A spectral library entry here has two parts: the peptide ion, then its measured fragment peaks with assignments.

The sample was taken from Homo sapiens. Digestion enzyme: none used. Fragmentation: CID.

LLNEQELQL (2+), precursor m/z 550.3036
151.13  5
151.14  5
178.25  10
182.08  8
191.08  13
219.08  11
221.08  4
242.15  26 y2-H2O
243.13  12 y2-NH3
260.16  18 y2
263.14  24
283.13  8
341.22  4 b3
369.12  5
371.19  7 internal-QEL
373.24  30 y3
376.22  6
407.19  4
420.73  30
429.24  5
460.25  13
470.26  16 b4
470.73  10
476.24  16
484.76  73
490.30  5
497.17  5
497.28  5
499.25  6 internal-QELQ
502.29  31 y4
505.73  6
527.27  7
532.78  4
533.23  4
533.28  8
562.30  8
581.30  4 b5-NH3
598.32  40 b5
608.31  4
609.31  8
625.27  6
630.34  14 y5
646.36  4
708.38  4
710.34  6 b6-NH3
718.42  13
724.34  11
727.36  63 b6
806.42  9
816.41  8
823.42  16 b7-NH3
836.47  9
837.42  52
840.44  46 b7
854.35  7
855.42  4 y7-H2O
874.55  5
881.48  100
888.41  7
895.45  8
917.46  19
919.50  17
951.48  17 b8-NH3
968.51  70 b8
Estimated confidence: 99%